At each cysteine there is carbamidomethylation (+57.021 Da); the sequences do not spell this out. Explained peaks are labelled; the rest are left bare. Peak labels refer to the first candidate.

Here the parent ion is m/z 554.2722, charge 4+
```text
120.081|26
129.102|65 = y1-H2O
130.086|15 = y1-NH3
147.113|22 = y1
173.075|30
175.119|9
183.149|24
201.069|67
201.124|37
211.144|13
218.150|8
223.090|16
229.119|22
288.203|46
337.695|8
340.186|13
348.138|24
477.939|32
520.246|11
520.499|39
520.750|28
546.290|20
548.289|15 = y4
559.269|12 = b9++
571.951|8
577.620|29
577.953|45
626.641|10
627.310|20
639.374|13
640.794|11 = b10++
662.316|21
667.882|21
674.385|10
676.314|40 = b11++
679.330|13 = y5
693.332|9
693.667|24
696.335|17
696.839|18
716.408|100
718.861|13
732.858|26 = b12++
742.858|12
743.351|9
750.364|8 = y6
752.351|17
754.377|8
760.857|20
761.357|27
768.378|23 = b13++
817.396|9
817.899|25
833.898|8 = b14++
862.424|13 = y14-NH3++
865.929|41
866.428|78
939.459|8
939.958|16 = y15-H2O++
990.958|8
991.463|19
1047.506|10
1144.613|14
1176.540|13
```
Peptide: STERETRQEYALAMIQCK (probable, 90%)
Precursor error: +1.3 ppm
Matched intensity: 20%
Precursor neutral mass: 2213.060 Da

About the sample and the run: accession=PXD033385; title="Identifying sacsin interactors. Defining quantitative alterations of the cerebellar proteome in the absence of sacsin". The study covers Homo sapiens and Mus musculus. Sample details: strain: C57BL/6; material: cerebellum; genotype: Sacs knockout; extract: whole tissue lysate (8 M urea); method: Orbitrap Exploris 480. The peptides result from digestion with trypsin. Frag. method: HCD.